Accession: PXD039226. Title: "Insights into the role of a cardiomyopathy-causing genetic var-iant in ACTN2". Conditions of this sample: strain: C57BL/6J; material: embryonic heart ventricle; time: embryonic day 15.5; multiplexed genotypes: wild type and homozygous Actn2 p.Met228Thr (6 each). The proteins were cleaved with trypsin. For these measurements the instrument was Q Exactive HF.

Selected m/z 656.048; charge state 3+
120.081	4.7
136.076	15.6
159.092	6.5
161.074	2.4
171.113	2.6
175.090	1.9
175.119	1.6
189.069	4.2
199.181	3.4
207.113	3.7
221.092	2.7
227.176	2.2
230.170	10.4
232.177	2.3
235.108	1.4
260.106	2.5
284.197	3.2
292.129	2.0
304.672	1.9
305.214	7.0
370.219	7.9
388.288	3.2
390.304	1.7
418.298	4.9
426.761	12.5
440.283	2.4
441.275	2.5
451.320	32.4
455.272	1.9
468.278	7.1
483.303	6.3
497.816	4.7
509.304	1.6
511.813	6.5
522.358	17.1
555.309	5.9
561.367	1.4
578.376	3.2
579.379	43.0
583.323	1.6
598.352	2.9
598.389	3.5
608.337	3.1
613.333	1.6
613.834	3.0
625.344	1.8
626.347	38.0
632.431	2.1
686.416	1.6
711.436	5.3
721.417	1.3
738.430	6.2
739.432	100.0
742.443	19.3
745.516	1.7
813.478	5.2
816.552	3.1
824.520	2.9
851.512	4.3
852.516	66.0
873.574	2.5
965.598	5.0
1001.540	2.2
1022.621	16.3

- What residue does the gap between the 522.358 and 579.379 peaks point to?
  For a gap of 57.021, the match is glycine (G), with residue mass 57.021.

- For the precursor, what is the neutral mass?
  Mass (neutral) 1965.122 Da, computed as (m/z − 1.00728) × 3.

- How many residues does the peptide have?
  Peptide length = 13 residues.

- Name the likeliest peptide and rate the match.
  {"(tmtpro)-YSALIIGMAYGAK(tmtpro)": "secure"}

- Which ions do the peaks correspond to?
  136.076 [imm Y] | 161.074 [internal-GM-CO] | 171.113 [internal-IG] | 189.069 [internal-GM] | 199.181 [internal-LI-CO] | 207.113 [internal-AY-CO] | 221.092 [internal-YG] | 227.176 [internal-LI] | 235.108 [internal-AY] | 260.106 [internal-GMA] | 284.197 [internal-IIG] | 292.129 [internal-AYG] | 305.214 [whole tag] | 440.283 [a1] | 451.320 [y1] | 468.278 [b1] | 522.358 [y2] | 555.309 [b2] | 561.367 [y3-H2O] | 579.379 [y3] | 598.352 [a3] | 608.337 [b3-H2O] | 626.347 [b3] | 711.436 [a4] | 721.417 [b4-H2O] | 739.432 [b4] | 742.443 [y4] | 813.478 [y5] | 824.520 [a5] | 852.516 [b5] | 965.598 [b6] | 1001.540 [y7] | 1022.621 [b7]

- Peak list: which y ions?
  y1, y2, y3, y4, y5 and y7.

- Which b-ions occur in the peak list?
  b1, b2, b3, b4, b5, b6 and b7.